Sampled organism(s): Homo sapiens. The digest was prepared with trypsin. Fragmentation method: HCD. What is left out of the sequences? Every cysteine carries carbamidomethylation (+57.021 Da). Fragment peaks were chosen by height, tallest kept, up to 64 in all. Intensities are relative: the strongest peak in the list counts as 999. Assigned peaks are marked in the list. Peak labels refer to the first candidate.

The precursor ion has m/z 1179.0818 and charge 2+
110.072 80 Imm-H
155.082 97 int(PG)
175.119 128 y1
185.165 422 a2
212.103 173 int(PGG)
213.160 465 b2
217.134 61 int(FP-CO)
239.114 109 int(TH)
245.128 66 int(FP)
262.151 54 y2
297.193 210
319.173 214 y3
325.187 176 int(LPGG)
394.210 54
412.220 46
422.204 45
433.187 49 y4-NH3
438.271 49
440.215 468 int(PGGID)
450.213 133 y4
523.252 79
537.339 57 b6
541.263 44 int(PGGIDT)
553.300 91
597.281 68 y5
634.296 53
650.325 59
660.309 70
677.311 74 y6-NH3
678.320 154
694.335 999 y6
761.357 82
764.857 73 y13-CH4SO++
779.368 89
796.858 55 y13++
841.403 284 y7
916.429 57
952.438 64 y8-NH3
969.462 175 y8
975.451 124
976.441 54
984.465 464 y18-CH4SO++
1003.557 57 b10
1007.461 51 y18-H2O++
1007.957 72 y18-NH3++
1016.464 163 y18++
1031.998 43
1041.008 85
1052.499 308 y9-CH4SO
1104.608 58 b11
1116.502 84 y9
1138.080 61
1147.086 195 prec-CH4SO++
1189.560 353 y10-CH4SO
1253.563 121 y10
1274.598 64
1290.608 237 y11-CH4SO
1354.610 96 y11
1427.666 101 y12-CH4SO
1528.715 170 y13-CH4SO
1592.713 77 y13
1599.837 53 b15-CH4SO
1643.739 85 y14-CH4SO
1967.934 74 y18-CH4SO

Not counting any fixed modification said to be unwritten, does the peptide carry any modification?
Yes, list oxidation on M13.

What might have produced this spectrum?
LVLPGGIDTHTHM(+15.99)QFPFMGSR
Reliability: 0.99
Not ruled out: none close

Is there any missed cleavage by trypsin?
None were missed.

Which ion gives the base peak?
The peak at m/z 694.335 is assigned to y6, which represents the last 6 residues (PFMGSR), charge 1+.

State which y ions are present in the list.
y1, y2, y3, y4, y5, y6, y7, y8, y9, y10, y11, y13 and y18.